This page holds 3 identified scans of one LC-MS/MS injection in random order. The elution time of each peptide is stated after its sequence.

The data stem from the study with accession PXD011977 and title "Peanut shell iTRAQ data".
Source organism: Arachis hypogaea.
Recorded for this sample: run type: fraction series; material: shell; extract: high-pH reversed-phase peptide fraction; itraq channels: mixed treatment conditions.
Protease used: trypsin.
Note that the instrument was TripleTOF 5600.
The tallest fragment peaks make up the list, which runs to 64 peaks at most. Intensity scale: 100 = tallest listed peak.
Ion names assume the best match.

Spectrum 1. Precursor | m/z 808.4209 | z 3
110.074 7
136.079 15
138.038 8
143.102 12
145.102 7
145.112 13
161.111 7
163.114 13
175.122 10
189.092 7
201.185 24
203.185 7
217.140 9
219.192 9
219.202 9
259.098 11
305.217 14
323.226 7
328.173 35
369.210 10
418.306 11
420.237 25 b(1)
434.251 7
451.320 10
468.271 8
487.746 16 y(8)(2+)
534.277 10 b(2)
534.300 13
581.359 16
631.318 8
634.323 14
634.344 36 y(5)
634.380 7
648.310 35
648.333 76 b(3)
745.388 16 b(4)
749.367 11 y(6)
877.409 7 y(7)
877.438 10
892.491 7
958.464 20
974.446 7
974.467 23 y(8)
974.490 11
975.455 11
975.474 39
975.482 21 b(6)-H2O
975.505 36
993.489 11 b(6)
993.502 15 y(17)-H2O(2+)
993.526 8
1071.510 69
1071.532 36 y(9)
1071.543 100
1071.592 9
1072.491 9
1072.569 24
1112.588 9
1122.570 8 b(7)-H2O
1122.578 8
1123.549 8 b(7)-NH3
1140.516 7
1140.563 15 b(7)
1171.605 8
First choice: (+304.21)-N(+0.98)NNPFTFLVPPQDSQMIR (prob. 0.95)
tR = 49.2 min

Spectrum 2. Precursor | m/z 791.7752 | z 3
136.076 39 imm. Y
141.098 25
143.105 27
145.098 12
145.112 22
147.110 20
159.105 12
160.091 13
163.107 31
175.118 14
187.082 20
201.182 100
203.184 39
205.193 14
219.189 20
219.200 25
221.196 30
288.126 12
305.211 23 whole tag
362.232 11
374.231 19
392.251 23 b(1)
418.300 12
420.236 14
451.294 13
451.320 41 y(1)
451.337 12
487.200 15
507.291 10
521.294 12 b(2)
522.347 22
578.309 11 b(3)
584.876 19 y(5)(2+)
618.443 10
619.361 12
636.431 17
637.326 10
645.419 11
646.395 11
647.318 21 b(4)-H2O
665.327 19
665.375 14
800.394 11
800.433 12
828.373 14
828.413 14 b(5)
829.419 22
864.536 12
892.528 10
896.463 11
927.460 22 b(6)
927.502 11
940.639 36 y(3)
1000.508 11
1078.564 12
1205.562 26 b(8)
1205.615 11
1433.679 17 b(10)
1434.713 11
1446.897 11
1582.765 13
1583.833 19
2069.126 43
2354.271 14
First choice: (+304.21)-SEGSYVYDIN(+0.98)GK(+304.21)K(+304.21) (prob. 0.98)
tR = 13.7 min

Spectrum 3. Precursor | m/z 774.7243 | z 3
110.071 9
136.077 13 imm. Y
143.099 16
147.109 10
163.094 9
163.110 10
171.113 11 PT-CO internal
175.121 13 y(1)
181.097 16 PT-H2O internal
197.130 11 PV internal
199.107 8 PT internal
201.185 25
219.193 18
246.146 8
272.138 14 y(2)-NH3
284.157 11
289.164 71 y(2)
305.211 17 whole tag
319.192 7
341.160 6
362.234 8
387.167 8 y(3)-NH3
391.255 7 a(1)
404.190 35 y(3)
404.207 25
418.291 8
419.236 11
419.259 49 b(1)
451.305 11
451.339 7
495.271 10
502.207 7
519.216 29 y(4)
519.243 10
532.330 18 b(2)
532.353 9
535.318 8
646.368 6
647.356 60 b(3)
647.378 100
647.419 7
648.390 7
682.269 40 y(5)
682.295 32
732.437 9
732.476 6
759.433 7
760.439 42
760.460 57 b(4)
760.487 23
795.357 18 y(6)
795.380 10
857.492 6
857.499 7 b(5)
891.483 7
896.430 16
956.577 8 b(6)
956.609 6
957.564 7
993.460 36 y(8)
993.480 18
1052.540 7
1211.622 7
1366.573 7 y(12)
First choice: (+304.21)-NIDLPVSDGNPTIYN(+0.98)DNR (prob. 0.99)
tR = 24.8 min